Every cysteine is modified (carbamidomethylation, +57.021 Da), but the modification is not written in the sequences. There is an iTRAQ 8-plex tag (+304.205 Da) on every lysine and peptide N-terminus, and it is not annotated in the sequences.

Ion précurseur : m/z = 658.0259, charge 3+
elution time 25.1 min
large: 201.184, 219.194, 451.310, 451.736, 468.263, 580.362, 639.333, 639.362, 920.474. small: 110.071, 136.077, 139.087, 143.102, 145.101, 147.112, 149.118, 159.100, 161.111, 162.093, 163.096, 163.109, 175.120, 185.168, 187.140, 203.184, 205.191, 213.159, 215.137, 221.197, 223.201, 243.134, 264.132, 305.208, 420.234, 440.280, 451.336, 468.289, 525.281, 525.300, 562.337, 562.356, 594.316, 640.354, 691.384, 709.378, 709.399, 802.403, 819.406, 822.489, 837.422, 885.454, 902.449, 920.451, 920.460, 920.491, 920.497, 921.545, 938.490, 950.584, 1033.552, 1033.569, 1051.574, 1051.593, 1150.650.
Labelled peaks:
y1	451.310
y2	580.362
y3	709.399
y4	822.489
y5	921.545
b1	468.289
b2	525.300
b3	639.333
b5	837.422
b6	938.490
b7	1051.574
b8	1150.650
y2-H2O	562.356
y3-H2O	691.384
b5-H2O	819.406
b6-H2O	920.474
b7-H2O	1033.569
a1	440.280
Y immonium	136.077
whole tag	305.208
Shortlist: {"YGNPTTIVLEEK": "99%"}
Elemental formula: C75[13C]14H146N20[15N]2O27; Precursor error: -29.4 ppm; Backbone bonds with an ion: 10 of 11; Neutral mass: 1971.056 Da; Residues the ladder does not order: P4-T5

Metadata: The sample derives from Arachis hypogaea. The digestion used trypsin. Instrument for these spectra: TripleTOF 5600.